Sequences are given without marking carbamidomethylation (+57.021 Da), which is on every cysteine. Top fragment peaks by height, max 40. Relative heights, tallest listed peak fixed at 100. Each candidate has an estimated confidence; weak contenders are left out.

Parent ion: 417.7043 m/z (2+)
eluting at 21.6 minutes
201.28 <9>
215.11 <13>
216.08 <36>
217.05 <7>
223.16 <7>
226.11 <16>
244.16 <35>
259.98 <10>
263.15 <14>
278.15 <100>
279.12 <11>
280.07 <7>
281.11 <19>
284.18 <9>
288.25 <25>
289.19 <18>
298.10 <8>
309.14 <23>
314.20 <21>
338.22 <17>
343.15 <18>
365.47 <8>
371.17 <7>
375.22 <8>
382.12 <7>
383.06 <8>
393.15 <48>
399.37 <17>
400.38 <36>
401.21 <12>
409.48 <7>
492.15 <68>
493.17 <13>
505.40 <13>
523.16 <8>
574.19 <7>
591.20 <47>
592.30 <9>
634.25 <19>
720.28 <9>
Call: NEVVDMK [0.99]
Modifications: none | Elemental formula: C34H59N9O13S | Theoretical neutral mass: 833.3953 Da | Matched intensity: 53% | Bonds covered: 5 of 6 | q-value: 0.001 | From protein: Polyisoprenyl-teichoic acid--peptidoglycan teichoic acid transferase TagV (tagV, P96499) | Neutral mass: 833.394 Da | Stretches of unproven order: M6-K7
Fragment assignments: a2 216.08, b2-H2O 226.11, b2 244.16, y2 278.15, b3 343.15, y3-H2O 375.22, y3 393.15, y4 492.15, y4 M+1 493.17, y5-NH3 574.19, y5 591.20, y5 M+1 592.30, y6 720.28

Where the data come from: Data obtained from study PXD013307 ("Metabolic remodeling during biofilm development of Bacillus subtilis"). Organism: Bacillus subtilis subsp. subtilis NCIB 3610 = ATCC 6051 = DSM 10. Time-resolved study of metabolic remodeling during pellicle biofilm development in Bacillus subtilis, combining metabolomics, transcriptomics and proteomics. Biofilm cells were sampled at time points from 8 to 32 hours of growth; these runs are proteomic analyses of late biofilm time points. Sample details: strain: NCIB 3610; material: pellicle biofilm cells; time: 32 h. Digestion was done with trypsin. Fragmentation = HCD. Fragments were measured at unit resolution, so match them within 0.5 m/z.